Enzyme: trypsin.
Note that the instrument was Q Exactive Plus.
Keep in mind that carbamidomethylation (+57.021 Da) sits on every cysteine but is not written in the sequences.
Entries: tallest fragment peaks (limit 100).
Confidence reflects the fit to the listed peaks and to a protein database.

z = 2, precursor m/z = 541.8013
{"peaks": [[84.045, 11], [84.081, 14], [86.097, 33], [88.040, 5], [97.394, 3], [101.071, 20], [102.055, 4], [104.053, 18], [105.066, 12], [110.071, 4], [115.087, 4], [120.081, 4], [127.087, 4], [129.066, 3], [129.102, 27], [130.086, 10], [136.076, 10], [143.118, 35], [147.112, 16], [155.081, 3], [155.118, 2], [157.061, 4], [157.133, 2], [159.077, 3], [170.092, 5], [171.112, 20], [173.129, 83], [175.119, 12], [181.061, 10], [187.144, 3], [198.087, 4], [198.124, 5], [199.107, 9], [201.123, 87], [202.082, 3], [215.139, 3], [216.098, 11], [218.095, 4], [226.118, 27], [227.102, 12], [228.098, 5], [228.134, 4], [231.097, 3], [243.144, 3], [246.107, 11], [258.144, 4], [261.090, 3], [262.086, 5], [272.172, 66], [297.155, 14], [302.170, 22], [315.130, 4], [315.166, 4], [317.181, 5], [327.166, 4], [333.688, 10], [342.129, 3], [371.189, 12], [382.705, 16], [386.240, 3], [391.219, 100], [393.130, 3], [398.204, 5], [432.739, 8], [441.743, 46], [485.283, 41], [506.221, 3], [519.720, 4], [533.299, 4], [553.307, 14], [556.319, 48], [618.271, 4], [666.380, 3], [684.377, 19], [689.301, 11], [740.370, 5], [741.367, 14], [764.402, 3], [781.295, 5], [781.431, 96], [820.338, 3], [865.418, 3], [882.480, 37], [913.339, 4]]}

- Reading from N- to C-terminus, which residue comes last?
  Arginine, symbol R.

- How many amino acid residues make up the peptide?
  A total of 10 residues.

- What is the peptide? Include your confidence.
  TVTPQAPVNR, 99%

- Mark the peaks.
  84.045 (imm. Q-NH3); 101.071 (imm. Q); 171.112 (int TP-CO); 173.129 (a2); 175.119 (y1); 198.124 (int PQ-CO); 199.107 (int TP); 201.123 (b2); 226.118 (int PQ); 297.155 (int PQA); 302.170 (b3); 327.166 (int TPQ); 382.705 (y7-NH3 2+); 391.219 (y7 2+); 398.204 (int TPQA); 432.739 (y8-H2O 2+); 441.743 (y8 2+); 485.283 (y4); 556.319 (y5); 684.377 (y6); 764.402 (y7-NH3); 781.431 (y7); 882.480 (y8)

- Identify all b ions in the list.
  b2 and b3.

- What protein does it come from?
  PDZ domain-containing protein (NEZAVI_LOCUS9625, A0A9P0HDI2), residues 948 to 957.

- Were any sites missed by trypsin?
  No.

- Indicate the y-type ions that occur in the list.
  y1, y4, y5, y6, y7 and y8.